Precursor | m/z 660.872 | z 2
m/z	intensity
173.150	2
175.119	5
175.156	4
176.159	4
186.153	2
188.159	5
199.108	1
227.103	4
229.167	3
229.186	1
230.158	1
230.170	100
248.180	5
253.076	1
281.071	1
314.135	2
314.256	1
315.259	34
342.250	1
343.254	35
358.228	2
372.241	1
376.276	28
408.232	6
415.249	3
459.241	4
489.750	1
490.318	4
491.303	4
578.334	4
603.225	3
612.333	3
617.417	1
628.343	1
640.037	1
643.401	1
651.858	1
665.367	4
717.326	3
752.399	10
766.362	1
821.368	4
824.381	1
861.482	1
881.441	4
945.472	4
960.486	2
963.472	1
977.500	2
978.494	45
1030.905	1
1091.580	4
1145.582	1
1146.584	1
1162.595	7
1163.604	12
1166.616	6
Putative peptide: (+229.16)-IPESSSDK(+229.16) [99%]
PTMs: a TMT 6/10/11-plex tag on the N-terminus and a TMT 6/10/11-plex tag on K8
Molecular formula: C51[13C]8H99N11[15N]2O20
Share of listed intensity explained: 72%
Backbone bonds with an ion: 7 of 7
Species: Homo sapiens
Neutral mass: 1319.729 Da
Fragment annotation:
173.150	2	n/a
175.119	5	n/a
175.156	4	n/a
176.159	4	n/a
186.153	2	n/a
188.159	5	n/a
199.108	1	internal-PE-CO
227.103	4	internal-PE
229.167	3	n/a
229.186	1	n/a
230.158	1	n/a
230.170	100	tag ion
248.180	5	n/a
253.076	1	n/a
281.071	1	n/a
314.135	2	internal-PES
314.256	1	n/a
315.259	34	a1
342.250	1	n/a
343.254	35	b1
358.228	2	n/a
372.241	1	n/a
376.276	28	y1
408.232	6	n/a
415.249	3	n/a
459.241	4	n/a
489.750	1	y7^2+
490.318	4	n/a
491.303	4	y2
578.334	4	y3
603.225	3	internal-PESSSD
612.333	3	n/a
617.417	1	n/a
628.343	1	n/a
640.037	1	n/a
643.401	1	n/a
651.858	1	n/a
665.367	4	y4
717.326	3	n/a
752.399	10	y5
766.362	1	n/a
821.368	4	n/a
824.381	1	n/a
861.482	1	n/a
881.441	4	y6
945.472	4	b7
960.486	2	y7-H2O
963.472	1	n/a
977.500	2	n/a
978.494	45	y7
1030.905	1	n/a
1091.580	4	n/a
1145.582	1	n/a
1146.584	1	n/a
1162.595	7	n/a
1163.604	12	n/a
1166.616	6	n/a

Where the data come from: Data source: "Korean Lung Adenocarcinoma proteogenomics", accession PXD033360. Origin (species): Homo sapiens. Sample conditions: material: lung tissue; clinical group: never-smoker lung adenocarcinoma without EGFR or ALK alteration; extract: tryptic peptides, high-pH reversed-phase fraction, global proteome; fraction: 11. The enzyme used for digestion was trypsin. The peptide ions were fragmented by HCD; the mass spectrometer was Q Exactive.